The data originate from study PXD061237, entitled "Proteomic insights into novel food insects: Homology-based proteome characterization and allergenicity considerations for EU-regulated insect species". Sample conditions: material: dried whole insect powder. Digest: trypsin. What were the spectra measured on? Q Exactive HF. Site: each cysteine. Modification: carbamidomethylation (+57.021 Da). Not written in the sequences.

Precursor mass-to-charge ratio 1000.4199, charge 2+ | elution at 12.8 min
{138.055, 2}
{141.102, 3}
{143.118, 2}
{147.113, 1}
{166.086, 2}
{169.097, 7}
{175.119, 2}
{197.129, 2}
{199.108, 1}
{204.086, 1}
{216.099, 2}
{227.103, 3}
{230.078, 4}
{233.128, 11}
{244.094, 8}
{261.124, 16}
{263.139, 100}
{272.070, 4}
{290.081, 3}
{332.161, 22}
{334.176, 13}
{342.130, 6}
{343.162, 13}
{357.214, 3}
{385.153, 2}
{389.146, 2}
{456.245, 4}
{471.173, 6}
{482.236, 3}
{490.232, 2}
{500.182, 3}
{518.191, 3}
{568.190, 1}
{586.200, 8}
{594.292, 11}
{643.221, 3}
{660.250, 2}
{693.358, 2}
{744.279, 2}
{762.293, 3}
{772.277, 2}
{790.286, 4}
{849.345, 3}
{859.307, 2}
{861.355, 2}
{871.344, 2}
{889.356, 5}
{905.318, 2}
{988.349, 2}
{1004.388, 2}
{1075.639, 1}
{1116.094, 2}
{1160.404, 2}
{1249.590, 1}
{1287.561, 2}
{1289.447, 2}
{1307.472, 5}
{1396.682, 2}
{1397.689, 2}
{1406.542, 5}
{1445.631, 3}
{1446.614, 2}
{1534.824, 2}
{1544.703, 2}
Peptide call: ECLDPEDEDGFVPYAPF
Conf.: almost certain, 99%
Other candidates: nothing close
Theoretical neutral mass: 1998.8193 Da | Mass error: +3.0 ppm | Matched intensity: 71% | Cleavages seen: 10 of 16 | Order not shown by the fragments: E1-C2, L3-D4, P5-D7, D9-G10, P13-Y14
Interpreted peaks: internal-AP-CO at 141.102 | y1+ at 166.086 | internal-AP at 169.097 | internal-VP at 197.129 | internal-PE-CO at 199.108 | internal-PE at 227.103 | internal-PY-CO at 233.128 | internal-PY at 261.124 | y2+ at 263.139 | b2-H2O+ at 272.070 | b2+ at 290.081 | internal-PYA at 332.161 | y3+ at 334.176 | internal-DPE at 342.130 | b3-H2O+ at 385.153 | internal-CLD at 389.146 | internal-PEDE at 471.173 | b4-H2O+ at 500.182 | b4+ at 518.191 | internal-PEDED at 586.200 | y5+ at 594.292 | internal-PEDEDG at 643.221 | y6+ at 693.358 | b7+ at 859.307 | b8+ at 988.349 | b10+ at 1160.404 | b11+ at 1307.472 | b12+ at 1406.542